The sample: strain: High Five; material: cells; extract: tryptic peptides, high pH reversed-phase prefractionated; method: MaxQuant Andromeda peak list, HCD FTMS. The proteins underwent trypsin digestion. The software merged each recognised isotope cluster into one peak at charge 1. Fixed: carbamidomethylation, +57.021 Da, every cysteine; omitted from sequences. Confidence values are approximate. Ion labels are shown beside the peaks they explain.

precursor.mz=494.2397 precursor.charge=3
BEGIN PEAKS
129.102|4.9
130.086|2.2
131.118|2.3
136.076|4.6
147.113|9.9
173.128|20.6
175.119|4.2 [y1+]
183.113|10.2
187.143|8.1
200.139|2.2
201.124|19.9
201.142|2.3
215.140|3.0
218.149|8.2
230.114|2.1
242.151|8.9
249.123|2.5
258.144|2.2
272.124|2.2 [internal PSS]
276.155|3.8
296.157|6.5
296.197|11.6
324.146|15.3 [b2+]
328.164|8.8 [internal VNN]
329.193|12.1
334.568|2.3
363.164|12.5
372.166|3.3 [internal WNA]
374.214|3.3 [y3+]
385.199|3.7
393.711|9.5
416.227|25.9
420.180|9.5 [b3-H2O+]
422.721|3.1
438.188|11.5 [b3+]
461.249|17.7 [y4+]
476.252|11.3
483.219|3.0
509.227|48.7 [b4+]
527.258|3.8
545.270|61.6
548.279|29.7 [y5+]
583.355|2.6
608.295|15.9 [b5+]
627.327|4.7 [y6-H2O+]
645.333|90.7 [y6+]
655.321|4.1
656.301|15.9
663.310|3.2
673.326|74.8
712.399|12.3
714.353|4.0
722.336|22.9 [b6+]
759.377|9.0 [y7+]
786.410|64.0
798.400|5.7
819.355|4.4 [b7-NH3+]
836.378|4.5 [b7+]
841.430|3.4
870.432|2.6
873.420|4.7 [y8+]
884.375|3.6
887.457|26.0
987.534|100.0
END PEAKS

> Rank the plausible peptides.
HWNAVNNPSSQAR
ID confidence: confident

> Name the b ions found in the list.
b2, b3, b4, b5, b6 and b7.

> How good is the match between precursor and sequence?
We calculate m/z 494.2395, so the error is +0.4 ppm.

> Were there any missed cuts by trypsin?
No missed sites.

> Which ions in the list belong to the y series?
y1, y3, y4, y5, y6, y7 and y8.